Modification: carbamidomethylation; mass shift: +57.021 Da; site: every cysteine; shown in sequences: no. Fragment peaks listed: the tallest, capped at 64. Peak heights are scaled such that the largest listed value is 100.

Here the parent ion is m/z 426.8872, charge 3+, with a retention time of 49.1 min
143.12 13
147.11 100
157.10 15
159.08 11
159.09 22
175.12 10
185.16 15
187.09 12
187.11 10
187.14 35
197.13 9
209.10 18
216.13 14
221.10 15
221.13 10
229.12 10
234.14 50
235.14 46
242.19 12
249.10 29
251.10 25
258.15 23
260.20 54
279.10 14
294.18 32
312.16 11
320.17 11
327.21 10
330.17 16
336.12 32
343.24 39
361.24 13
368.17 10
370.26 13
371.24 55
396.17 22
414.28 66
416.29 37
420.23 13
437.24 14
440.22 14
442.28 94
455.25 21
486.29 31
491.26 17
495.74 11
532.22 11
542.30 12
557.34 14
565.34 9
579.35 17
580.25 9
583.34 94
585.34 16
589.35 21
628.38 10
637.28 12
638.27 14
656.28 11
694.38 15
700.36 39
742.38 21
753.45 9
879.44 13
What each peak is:
147.11 → y1+ +K
294.18 → y2+ +F
221.13 → y3++ +F
542.30 → y4+ +T
742.38 → y6+ +AE
879.44 → y7+ +H
440.22 → y7++
159.08 → b2+ +GT
495.74 → y8-NH3++
Leading candidate: GTLQHAETFFK
Confidence: 0.90
PTMs: none
Error: -0.5 ppm
Bond coverage: 7 of 10
Order not fixed by the main ion series: G1-T2, L3-Q4, A6-E7

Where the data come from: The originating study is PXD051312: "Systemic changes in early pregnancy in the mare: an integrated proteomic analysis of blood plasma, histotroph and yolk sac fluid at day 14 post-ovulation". The material is from Equus caballus. Plasma lysed in Na2CO3 with inhibitors, sonicated, urea/thiourea denatured, reduced (DTT), alkylated (iodoacetamide), Lys-C/trypsin digested, lipids precipitated with formic acid, desalted; processed in batches of 12; LC-MS/MS on Orbitrap (Exactive Plus / Exploris 480). Proteins were proteolysed with trypsin. Spectra were acquired by HCD fragmentation.